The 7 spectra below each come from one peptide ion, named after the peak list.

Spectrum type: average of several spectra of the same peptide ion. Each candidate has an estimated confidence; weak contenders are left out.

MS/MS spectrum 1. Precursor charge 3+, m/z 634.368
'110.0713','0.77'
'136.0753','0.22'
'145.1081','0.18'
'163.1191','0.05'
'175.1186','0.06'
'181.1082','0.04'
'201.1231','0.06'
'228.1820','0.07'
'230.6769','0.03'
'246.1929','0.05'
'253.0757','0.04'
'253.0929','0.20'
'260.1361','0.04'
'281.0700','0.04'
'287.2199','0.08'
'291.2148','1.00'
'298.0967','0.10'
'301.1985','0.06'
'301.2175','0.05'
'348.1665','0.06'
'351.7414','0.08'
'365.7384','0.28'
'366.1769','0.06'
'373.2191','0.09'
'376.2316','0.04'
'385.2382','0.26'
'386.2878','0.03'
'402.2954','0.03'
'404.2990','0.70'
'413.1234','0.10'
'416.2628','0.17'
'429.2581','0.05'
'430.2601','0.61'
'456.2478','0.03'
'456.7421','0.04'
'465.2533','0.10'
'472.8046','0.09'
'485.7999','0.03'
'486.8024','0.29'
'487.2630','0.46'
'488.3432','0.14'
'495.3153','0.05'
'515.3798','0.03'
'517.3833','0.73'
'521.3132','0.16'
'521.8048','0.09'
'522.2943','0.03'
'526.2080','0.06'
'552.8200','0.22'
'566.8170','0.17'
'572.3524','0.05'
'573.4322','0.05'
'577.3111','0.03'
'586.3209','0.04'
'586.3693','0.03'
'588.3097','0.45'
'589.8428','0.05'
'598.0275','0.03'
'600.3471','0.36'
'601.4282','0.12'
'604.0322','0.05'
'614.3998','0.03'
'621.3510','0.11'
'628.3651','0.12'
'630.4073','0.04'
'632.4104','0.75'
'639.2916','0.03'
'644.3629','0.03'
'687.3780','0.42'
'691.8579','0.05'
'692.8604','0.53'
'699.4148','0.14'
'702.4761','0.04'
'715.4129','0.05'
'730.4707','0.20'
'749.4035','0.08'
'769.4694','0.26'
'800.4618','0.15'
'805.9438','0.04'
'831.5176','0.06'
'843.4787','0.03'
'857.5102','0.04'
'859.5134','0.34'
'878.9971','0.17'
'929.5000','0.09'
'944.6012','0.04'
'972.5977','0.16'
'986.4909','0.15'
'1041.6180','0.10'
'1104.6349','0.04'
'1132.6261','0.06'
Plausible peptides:
#1 [iTRAQ4plex]-AK[iTRAQ4plex]LEELC[Carbamidomethyl]HDLLK[iTRAQ4plex] (0.99)
Residues whose order the peaks leave open: none
Fragment ions:
291.2148  y1 +K[iTRAQ4plex]
404.2990  y2 +L
517.3833  y3 +L
632.4104  y4 +D
769.4694  y5 +H
385.2382  y5++
929.5000  y6 +C[Carbamidomethyl]
465.2533  y6++
586.3209  y8++ +EL
843.4787  y11++ +K[iTRAQ4plex]LE
488.3432  b2 +[iTRAQ4plex]-AK[iTRAQ4plex]
601.4282  b3 +L
301.2175  b3++
730.4707  b4 +E
365.7384  b4++
859.5134  b5 +E
430.2601  b5++
972.5977  b6 +L
486.8024  b6++
1132.6261  b7 +C[Carbamidomethyl]
566.8170  b7++
692.8604  b9++ +HD
749.4035  b10++ +L
805.9438  b11++ +L
386.2878  y2-H2O
614.3998  y4-H2O
376.2316  y5-H2O++
456.2478  y6-H2O++
456.7421  y6-NH3++
577.3111  y8-H2O++
573.4322  a3
702.4761  a4
831.5176  a5
944.6012  a6
1104.6349  a7
628.3651  precursor-H2O+++
253.0929  int. HD
298.0967  int. C[Carbamidomethyl]H
366.1769  int. HDL
413.1234  int. C[Carbamidomethyl]HD
526.2080  int. LC[Carbamidomethyl]HD
110.0713  immonium H
145.1081  whole tag

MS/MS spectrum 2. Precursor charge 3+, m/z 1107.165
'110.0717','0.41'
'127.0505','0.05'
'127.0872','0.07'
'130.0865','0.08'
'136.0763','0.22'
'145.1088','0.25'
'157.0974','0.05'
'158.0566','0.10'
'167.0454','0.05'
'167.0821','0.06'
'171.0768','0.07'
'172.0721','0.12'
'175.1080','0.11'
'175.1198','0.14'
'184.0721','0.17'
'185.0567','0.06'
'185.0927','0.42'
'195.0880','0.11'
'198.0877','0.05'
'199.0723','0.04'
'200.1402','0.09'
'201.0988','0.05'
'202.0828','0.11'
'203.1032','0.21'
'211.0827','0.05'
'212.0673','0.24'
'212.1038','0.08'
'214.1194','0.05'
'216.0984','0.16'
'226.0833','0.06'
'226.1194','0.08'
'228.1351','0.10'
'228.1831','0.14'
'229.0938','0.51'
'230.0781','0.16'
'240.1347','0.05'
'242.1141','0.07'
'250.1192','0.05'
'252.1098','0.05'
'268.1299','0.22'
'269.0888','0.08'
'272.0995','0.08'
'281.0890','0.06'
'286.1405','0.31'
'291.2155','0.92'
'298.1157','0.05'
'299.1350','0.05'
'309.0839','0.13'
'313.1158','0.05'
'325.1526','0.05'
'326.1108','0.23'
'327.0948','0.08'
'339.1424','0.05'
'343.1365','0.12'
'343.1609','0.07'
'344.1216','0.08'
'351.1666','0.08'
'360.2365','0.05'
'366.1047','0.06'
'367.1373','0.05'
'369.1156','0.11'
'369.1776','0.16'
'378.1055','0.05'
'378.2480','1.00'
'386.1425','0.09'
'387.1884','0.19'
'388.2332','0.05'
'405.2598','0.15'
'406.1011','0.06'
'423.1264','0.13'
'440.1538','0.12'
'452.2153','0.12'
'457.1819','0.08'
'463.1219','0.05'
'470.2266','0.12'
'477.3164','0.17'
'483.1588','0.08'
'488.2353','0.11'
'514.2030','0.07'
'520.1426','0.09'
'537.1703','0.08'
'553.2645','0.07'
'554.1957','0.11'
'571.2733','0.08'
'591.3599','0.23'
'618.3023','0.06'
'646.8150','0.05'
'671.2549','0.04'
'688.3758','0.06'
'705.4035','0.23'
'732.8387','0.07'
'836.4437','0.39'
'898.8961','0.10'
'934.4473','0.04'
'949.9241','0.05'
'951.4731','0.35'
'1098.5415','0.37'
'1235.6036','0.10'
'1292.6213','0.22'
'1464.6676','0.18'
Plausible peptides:
#1 [iTRAQ4plex]-GGNNNNTTTTTTTTSNMGDGHFDMNNVSK[iTRAQ4plex] (0.90)
Residues whose order the peaks leave open: G1-T14, S15-M17, G18-D19
Fragment ions:
291.2155  y1 +K[iTRAQ4plex]
378.2480  y2 +S
477.3164  y3 +V
591.3599  y4 +N
705.4035  y5 +N
836.4437  y6 +M
951.4731  y7 +D
1098.5415  y8 +F
1235.6036  y9 +H
618.3023  y9++
1292.6213  y10 +G
646.8150  y10++
1464.6676  y12 +GD
732.8387  y12++
898.8961  y15++ +SNM
360.2365  y2-H2O
688.3758  y5-NH3
934.4473  y7-NH3
230.0781  int. GDG
343.1365  int. NNN
367.1373  int. GDGH
457.1819  int. NNNN
110.0717  immonium H
145.1088  whole tag

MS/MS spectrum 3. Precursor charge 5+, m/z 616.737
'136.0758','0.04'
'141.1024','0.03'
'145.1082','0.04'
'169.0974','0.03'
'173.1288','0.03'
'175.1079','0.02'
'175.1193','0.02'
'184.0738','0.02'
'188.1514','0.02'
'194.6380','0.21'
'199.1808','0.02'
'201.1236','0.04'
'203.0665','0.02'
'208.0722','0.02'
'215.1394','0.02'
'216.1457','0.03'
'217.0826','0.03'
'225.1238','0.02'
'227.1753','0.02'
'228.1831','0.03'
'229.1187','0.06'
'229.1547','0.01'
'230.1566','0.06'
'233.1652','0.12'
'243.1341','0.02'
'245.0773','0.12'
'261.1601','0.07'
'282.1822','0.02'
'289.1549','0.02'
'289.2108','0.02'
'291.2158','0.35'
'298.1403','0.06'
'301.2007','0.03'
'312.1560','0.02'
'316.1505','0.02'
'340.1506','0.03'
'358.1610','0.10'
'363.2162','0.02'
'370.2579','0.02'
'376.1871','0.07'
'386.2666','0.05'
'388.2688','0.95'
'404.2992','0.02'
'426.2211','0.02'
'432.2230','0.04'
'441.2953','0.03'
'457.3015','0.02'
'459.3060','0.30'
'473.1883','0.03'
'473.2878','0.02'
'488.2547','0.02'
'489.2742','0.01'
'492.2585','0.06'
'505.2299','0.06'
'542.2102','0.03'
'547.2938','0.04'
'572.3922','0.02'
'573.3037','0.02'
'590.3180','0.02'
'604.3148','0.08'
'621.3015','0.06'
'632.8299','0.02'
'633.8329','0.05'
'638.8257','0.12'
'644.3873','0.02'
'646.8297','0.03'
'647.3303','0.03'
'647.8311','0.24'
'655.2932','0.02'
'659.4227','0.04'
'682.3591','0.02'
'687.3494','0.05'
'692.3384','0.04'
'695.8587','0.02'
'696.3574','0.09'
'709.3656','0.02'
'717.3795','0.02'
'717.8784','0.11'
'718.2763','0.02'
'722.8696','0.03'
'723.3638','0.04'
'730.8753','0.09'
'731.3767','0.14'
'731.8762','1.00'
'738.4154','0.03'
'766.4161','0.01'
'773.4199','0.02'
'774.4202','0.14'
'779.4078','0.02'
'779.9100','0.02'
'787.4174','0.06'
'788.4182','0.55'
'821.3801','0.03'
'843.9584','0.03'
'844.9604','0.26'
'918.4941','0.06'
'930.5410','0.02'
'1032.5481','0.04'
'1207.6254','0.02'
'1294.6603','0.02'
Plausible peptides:
#1 [iTRAQ4plex]-AFEEAEK[iTRAQ4plex]NSPAIIFIDEIDSIAPK[iTRAQ4plex] (0.99)
Residues whose order the peaks leave open: I15-D16, E17-D19
Fragment ions:
291.2158  y1 +K[iTRAQ4plex]
388.2688  y2 +P
194.6380  y2++
459.3060  y3 +A
230.1566  y3++
572.3922  y4 +I
659.4227  y5 +S
216.1457  b1 +[iTRAQ4plex]-A
363.2162  b2 +F
492.2585  b3 +E
621.3015  b4 +E
692.3384  b5 +A
821.3801  b6 +E
547.2938  b7++ +K[iTRAQ4plex]
1207.6254  b8 +N
604.3148  b8++
1294.6603  b9 +S
647.8311  b9++
696.3574  b10++ +P
731.8762  b11++ +A
788.4182  b12++ +I
844.9604  b13++ +I
918.4941  b14++ +F
1032.5481  b16++ +ID
370.2579  y2-H2O
441.2953  y3-H2O
638.8257  b9-H2O++
687.3494  b10-H2O++
722.8696  b11-H2O++
723.3638  b11-NH3++
779.4078  b12-H2O++
779.9100  b12-NH3++
188.1514  a1
141.1024  int. PA-CO
169.0974  int. PA
173.1288  int. SI-CO
199.1808  int. II-CO
201.1236  int. SI
203.0665  int. DS
215.1394  int. EI-CO
217.0826  int. DE-CO
225.1238  int. EI-H2O
227.1753  int. II
229.1187  int. ID
233.1652  int. IF-CO
243.1341  int. EI
245.0773  int. DE
261.1601  int. IF
282.1822  int. PAI
298.1403  int. IDS-H2O
316.1505  int. IDS
340.1506  int. IDE-H2O
358.1610  int. IDE
376.1871  int. FID
473.1883  int. DEID
473.2878  int. AEK[iTRAQ4plex]
489.2742  int. IFID
505.2299  int. FIDE
145.1082  whole tag

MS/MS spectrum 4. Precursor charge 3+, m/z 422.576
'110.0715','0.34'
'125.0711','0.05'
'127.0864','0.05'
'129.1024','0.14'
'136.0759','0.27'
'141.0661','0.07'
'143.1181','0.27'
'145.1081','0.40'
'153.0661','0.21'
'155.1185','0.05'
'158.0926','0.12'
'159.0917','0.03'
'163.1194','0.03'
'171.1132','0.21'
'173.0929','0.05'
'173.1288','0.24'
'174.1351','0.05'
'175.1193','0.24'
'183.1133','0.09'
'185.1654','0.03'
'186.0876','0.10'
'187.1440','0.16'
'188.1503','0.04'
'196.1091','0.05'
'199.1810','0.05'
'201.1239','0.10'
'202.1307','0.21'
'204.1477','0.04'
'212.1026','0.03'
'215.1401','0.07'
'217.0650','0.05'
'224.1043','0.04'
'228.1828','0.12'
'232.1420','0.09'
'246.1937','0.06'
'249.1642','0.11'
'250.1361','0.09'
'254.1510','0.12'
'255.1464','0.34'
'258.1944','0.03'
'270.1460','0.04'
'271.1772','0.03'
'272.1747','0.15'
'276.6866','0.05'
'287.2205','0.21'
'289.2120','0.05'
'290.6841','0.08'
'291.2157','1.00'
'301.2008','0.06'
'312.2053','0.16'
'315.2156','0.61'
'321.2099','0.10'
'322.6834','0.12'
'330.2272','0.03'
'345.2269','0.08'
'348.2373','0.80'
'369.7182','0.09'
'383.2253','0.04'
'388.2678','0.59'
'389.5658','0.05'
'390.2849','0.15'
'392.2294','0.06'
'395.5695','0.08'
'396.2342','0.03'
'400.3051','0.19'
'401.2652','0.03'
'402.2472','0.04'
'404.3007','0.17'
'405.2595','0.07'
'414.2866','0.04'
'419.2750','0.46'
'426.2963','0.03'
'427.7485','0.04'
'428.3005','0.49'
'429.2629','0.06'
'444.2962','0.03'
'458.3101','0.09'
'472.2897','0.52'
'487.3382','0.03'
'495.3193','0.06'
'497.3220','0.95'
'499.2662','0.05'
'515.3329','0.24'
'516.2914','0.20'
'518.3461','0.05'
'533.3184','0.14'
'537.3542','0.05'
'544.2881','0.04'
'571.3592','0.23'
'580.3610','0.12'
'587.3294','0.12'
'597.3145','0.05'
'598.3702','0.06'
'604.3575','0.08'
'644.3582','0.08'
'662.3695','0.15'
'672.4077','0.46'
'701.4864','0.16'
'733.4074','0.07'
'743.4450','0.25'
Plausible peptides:
#1 [iTRAQ4plex]-GLLSM[Oxidation]ANAGK[iTRAQ4plex] (0.99)
Residues whose order the peaks leave open: none
Fragment ions:
291.2157  y1 +K[iTRAQ4plex]
348.2373  y2 +G
419.2750  y3 +A
533.3184  y4 +N
604.3575  y5 +A
202.1307  b1 +[iTRAQ4plex]-G
315.2156  b2 +L
428.3005  b3 +L
515.3329  b4 +S
662.3695  b5 +M[Oxidation]
733.4074  b6 +A
330.2272  y2-H2O
401.2652  y3-H2O
402.2472  y3-NH3
516.2914  y4-NH3
587.3294  y5-NH3
497.3220  b4-H2O
598.3702  b5-CH4SO
644.3582  b5-H2O
174.1351  a1
287.2205  a2
400.3051  a3
487.3382  a4
145.1081  whole tag

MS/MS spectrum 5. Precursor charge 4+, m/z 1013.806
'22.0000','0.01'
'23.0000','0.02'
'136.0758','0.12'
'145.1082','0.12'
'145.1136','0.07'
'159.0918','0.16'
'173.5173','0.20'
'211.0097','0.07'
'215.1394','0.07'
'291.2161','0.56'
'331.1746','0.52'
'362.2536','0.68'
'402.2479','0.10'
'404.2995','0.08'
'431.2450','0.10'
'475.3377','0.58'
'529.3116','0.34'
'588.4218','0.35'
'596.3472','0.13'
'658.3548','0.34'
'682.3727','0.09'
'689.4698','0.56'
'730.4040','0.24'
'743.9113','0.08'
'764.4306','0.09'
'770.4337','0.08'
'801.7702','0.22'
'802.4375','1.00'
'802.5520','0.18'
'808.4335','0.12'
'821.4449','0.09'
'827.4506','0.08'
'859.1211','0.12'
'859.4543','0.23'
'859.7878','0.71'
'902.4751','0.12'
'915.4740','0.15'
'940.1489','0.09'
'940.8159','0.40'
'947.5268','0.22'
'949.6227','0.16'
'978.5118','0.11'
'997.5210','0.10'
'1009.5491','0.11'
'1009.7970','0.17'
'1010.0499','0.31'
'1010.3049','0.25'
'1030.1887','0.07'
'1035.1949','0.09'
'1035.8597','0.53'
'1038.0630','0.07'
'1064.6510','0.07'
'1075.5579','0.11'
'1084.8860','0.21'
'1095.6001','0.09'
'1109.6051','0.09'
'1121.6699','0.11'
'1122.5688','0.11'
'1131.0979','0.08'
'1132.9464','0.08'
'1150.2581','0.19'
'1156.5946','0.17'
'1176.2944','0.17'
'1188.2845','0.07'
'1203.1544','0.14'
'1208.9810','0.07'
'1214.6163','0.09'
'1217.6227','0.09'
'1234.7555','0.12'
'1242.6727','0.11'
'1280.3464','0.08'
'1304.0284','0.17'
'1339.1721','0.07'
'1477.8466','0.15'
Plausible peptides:
#1 [iTRAQ4plex]-ADVVEAWIADK[iTRAQ4plex]ETSLK[iTRAQ4plex]TNGNGADLGDFLTLLAK[iTRAQ4plex] (0.99)
Residues whose order the peaks leave open: A1-D2, A6-W7, I8-D10, T13-S14, L15-N20, G21-D23
Fragment ions:
291.2161  y1 +K[iTRAQ4plex]
362.2536  y2 +A
475.3377  y3 +L
588.4218  y4 +L
689.4698  y5 +T
802.5520  y6 +L
949.6227  y7 +F
1064.6510  y8 +D
1121.6699  y9 +G
1234.7555  y10 +L
1477.8466  y13 +GAD
331.1746  b2 +[iTRAQ4plex]-AD
529.3116  b4 +VV
658.3548  b5 +E
915.4740  b7 +AW
1214.6163  b10 +IAD
743.9113  b11++ +K[iTRAQ4plex]
808.4335  b12++ +E
902.4751  b14++ +TS
1035.1949  b26+++
402.2479  a3
1009.5491  precursor-NH3++++
215.1394  int. LT
159.0918  immonium W
145.1082  whole tag
1009.7970  precursor-NH3++++ isotope
1010.0499  precursor-NH3++++ 2nd isotope
1010.3049  precursor-NH3++++ 3rd isotope

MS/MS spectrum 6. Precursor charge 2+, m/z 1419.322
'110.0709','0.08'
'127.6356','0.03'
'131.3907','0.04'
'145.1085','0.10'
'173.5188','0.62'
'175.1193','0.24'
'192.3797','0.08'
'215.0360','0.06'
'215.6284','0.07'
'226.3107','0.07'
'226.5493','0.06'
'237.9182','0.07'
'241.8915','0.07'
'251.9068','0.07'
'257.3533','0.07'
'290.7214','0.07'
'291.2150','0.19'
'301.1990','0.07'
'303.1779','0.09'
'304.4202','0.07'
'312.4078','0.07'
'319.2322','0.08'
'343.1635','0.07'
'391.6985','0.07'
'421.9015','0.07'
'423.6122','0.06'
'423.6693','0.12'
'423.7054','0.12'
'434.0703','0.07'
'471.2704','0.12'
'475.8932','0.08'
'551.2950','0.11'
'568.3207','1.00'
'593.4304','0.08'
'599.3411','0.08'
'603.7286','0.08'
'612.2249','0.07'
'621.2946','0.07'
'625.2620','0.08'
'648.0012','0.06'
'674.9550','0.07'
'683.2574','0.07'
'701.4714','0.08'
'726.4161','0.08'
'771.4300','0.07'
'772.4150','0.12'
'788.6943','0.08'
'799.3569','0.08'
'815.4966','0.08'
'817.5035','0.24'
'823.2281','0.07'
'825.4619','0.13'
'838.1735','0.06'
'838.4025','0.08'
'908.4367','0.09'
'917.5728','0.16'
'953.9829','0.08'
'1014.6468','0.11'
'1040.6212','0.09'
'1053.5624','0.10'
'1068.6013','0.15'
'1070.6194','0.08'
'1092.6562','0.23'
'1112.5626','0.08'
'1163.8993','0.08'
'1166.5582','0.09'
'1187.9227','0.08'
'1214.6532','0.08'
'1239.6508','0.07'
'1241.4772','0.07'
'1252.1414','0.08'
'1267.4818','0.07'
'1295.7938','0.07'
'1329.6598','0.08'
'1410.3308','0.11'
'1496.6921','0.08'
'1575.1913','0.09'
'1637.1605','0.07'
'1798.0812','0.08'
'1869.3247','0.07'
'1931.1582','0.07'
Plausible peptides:
#1 [iTRAQ4plex]-ALTK[iTRAQ4plex]DNHLLGK[iTRAQ4plex]FELSGIPPAQR (0.90)
Residues whose order the peaks leave open: A1-D5, N6-H7, L8-K11, F12-L14, S15-I17, P19-A20
Fragment ions:
175.1193  y1 +R
303.1779  y2 +Q
471.2704  y4 +PA
568.3207  y5 +P
825.4619  y8 +SGI
1214.6532  y11 +FEL
817.5035  b5
1068.6013  b7 +NH
551.2950  y5-NH3
1070.6194  b16-NH3++
1040.6212  a7
1410.3308  precursor-H2O++
110.0709  immonium H
145.1085  whole tag

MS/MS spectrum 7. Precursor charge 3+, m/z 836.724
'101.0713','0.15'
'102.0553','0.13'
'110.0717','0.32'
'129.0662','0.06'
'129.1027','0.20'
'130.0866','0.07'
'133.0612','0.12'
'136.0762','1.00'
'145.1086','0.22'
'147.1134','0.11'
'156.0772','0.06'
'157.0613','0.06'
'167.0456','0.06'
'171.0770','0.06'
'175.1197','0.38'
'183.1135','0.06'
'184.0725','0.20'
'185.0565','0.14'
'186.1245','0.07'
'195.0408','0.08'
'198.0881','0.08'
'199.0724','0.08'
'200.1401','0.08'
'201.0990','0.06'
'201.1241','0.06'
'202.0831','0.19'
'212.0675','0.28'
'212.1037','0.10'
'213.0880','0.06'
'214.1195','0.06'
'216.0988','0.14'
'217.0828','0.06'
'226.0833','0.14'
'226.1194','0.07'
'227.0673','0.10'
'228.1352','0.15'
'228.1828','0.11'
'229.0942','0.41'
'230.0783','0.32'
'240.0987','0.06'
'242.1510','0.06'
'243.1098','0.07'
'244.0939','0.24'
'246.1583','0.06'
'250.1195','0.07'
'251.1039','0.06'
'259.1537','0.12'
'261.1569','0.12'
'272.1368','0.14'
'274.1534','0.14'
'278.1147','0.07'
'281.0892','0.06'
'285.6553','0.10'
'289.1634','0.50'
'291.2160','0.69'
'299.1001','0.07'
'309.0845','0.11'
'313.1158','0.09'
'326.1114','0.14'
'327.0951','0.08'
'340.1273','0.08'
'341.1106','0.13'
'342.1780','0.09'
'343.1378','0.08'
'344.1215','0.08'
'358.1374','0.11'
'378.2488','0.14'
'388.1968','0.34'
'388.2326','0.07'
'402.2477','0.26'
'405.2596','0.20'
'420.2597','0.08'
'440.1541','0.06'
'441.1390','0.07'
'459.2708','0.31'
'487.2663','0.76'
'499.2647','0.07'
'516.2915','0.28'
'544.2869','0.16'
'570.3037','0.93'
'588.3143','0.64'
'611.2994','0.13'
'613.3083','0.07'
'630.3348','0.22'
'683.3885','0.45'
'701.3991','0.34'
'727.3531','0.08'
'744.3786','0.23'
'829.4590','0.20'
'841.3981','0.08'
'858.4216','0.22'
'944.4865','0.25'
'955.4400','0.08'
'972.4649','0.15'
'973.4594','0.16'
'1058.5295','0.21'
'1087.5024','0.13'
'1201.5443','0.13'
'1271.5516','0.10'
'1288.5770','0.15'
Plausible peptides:
#1 [iTRAQ4plex]-ENVTIQDNYSNNNNNNNINR (0.99)
Residues whose order the peaks leave open: Y9-N12
Fragment ions:
175.1197  y1 +R
289.1634  y2 +N
402.2477  y3 +I
516.2915  y4 +N
630.3348  y5 +N
744.3786  y6 +N
858.4216  y7 +N
972.4649  y8 +N
274.1534  b1 +[iTRAQ4plex]-E
388.1968  b2 +N
487.2663  b3 +V
588.3143  b4 +T
701.3991  b5 +I
829.4590  b6 +Q
944.4865  b7 +D
1058.5295  b8 +N
272.1368  y2-NH3
499.2647  y4-NH3
613.3083  y5-NH3
727.3531  y6-NH3
841.3981  y7-NH3
955.4400  y8-NH3
570.3037  b4-H2O
683.3885  b5-H2O
246.1583  a1
459.2708  a3
183.1135  int. VT-H2O
184.0725  int. SN-H2O
186.1245  int. NV-CO
200.1401  int. NI-CO
201.0990  int. NN-CO
201.1241  int. VT
202.0831  int. SN
214.1195  int. NV
216.0988  int. QD-CO
228.1352  int. NI
229.0942  int. NN
230.0783  int. DN
242.1510  int. IQ
244.0939  int. QD
250.1195  int. NY-CO
251.1039  int. YS
278.1147  int. NY
342.1780  int. NNI
343.1378  int. NNN
358.1374  int. QDN
101.0713  immonium Q
102.0553  immonium E
136.0762  immonium Y
145.1086  whole tag
973.4594  y8 isotope

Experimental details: In terms of species, the sample is from Plasmodium falciparum. Fragmentation by HCD.